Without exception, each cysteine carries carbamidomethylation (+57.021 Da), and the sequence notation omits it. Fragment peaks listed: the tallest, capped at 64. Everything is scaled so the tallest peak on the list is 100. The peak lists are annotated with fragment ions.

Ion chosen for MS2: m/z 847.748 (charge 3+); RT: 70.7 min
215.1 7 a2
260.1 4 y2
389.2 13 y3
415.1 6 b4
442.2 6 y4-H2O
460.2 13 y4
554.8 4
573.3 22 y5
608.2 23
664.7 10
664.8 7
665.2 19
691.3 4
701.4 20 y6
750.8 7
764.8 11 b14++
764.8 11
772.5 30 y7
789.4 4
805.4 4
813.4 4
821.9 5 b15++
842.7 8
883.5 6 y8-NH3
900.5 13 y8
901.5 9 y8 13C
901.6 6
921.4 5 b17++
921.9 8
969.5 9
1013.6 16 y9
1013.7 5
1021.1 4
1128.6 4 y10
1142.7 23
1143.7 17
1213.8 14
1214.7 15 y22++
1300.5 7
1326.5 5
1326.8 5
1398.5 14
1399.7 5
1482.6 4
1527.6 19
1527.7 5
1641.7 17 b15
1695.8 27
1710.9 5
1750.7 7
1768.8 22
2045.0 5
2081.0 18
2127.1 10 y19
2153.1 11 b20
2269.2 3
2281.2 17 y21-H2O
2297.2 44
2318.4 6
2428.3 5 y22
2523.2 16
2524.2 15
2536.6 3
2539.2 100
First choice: LEGDASDFHEQIADLQAQIAELK 98%
Modified residues: none
Molecular formula: C110H173N29O40
Calculated monoisotopic mass: 2540.2395 Da
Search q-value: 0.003
Protein match: Myosin-11 (MYH11, P35749)
Location: 1060-1082
Organism: Homo sapiens
Precursor neutral mass: 2540.222 Da
Residues the ladder does not order: E2-D4, A5-A13, L22-K23

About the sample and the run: Sample species: Homo sapiens. Experimental condition: strain: FreeStyle 293-F; material: cells; treatment: vehicle (DMSO); time: 10 min. Cleavage enzyme: trypsin. MS2 resolution: low (0.5 m/z tolerance).